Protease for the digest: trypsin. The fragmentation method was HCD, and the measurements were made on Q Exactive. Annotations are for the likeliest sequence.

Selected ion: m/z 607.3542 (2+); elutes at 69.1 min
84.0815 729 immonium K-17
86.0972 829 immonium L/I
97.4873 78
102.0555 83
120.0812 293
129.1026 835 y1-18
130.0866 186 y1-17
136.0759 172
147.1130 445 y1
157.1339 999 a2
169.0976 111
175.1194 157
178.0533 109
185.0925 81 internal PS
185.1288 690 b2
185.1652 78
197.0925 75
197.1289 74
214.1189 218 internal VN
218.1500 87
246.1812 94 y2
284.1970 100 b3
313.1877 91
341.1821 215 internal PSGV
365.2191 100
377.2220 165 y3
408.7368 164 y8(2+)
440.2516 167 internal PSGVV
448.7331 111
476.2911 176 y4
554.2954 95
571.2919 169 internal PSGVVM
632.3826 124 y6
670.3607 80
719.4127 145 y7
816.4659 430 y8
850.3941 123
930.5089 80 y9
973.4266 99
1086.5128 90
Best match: AIVNPSGVVMVK [0.99]
Modifications: none
Chemical formula: C54H96N14O15S
Theoretical neutral mass: 1212.6900 Da
Cleavages seen: 9 of 11
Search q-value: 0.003
Order not fixed by the main ion series: A1-I2, G7-V8